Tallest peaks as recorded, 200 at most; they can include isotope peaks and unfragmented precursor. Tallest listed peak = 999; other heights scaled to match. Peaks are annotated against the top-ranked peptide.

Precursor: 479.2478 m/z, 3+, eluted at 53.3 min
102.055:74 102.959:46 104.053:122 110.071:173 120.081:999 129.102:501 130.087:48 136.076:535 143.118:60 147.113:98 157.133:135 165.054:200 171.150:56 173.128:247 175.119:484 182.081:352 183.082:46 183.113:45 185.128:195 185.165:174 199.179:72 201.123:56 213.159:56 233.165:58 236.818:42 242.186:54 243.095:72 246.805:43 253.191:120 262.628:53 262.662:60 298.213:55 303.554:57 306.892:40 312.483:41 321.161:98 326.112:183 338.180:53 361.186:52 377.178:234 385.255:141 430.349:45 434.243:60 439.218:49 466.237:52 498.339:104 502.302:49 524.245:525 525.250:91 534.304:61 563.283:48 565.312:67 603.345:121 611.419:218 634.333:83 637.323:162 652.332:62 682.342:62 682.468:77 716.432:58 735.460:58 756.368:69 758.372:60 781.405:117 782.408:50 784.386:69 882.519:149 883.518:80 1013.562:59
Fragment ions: 110.071 [immonium H], 120.081 [immonium F], 173.128 [a2], 175.119 [y1], 183.113 [b2-18], 201.123 [b2], 262.628 [y4^2], 338.180 [b3], 377.178 [y3], 466.237 [b4], 524.245 [y4], 525.250 [y4+i], 565.312 [b5], 634.333 [b6-18], 637.323 [y5], 652.332 [b6], 781.405 [b7-18], 782.408 [b7-18+i], 784.386 [y6]
Peptide call: SLHQVSFLFSDR
Probability correct: 99%
Calculated mass: 1434.7256 Da
Specificity: one end was not made by the enzyme
Residues whose order the peaks leave open: S1-L2, S10-D11

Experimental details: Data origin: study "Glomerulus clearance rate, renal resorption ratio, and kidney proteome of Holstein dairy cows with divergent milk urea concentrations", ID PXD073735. organism=Bos taurus. Recorded for this sample: strain: German Holstein; material: kidney cortex and medulla; medium: total mixed ration, 15% crude protein. Enzyme: trypsin. Instrument: Q Exactive HF.